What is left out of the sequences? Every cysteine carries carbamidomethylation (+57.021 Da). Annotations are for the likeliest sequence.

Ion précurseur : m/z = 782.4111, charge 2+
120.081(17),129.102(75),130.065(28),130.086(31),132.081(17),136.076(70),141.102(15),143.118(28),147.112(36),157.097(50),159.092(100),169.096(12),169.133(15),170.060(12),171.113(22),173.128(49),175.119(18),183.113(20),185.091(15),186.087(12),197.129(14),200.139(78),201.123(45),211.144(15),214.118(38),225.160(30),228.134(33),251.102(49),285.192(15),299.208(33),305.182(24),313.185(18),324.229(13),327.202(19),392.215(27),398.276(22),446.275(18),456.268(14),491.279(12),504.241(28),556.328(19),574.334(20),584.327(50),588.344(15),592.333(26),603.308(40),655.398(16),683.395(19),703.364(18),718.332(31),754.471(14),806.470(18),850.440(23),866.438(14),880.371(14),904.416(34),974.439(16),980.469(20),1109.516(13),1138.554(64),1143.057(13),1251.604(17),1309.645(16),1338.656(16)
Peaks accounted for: 147.112: y1 +K; 446.275: y3 +WL; 574.334: y4 +Q; 866.438: y6 +YE; 980.469: y7 +N; 1138.554: y9 +GT; 157.097: b2 +VG; 313.185: b4 +VG; 130.086: y1-NH3; 129.102: a2; 285.192: a4; 214.118: int(GVG); 228.134: int(GLG); 327.202: int(GVGL); 136.076: immonium Y; 159.092: immonium W
Candidate: VGVGLGTNYEQWLK (confident, 99%)
Molecular formula: C72H110N18O21; Calculated monoisotopic mass: 1562.8093 Da; Bonds covered: 8 of 13; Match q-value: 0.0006

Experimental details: The digestion used trypsin. These are HCD spectra acquired on Q Exactive.